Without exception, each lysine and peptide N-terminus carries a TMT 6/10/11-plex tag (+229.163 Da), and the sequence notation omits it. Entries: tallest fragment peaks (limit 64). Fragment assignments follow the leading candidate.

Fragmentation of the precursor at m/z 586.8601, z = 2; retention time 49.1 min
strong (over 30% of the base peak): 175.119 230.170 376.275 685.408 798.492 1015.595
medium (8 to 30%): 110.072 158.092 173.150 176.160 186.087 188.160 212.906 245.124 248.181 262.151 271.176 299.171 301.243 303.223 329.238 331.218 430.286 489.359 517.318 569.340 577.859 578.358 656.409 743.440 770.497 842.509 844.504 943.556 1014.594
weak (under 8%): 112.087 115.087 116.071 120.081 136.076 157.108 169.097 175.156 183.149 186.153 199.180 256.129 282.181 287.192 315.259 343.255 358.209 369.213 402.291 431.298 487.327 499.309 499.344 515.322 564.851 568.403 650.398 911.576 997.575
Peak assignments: 230.170 tag ion | 175.119 y1 | 685.408 b5 | 798.492 b6 | 517.318 b3 | 331.218 b1 | 158.092 y1-NH3 | 743.440 y7 | 430.286 b2 | 656.409 y6 | 842.509 y8 | 578.358 precursor-H2O^2+i | 577.859 precursor-H2O^2 | 245.124 y2-NH3 | 271.176 y5-H2O^2 | 303.223 a1 | 770.497 a6 | 262.151 y2 | 911.576 b7 | 282.181 int(PAL) | 112.087 imm R-NH3 | 402.291 a2 | 369.213 int(SPAL) | 169.097 int(PA) | 358.209 y3-NH3 | 499.309 b3-H2O | 157.108 y1-H2O | 256.129 int(SPA)
Candidate peptides:
1. TVSPALISR, firm, 99%
PTMs: only the fixed ones
Chemical formula: C49[13C]4H94N13[15N]O15
Monoisotopic mass: 1171.7128 Da
Bonds covered: 7 of 8
Source protein: Cullin associated and neddylation dissociated 1 (CAND1, A0A9L0TIB6)
Protein positions: 334-342
Species: Equus caballus
Residues whose order the peaks leave open: P4-A5

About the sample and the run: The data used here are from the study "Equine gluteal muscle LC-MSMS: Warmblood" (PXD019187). Species: Equus caballus. Recorded for this sample: strain: Warmblood; material: gluteus medius muscle; mixed groups: myofibrillar myopathy and control horses in one TMT10 set; extract: RIPA buffer protein extract, tryptic peptides. The enzyme used for digestion was trypsin. Data were collected on Q Exactive HF.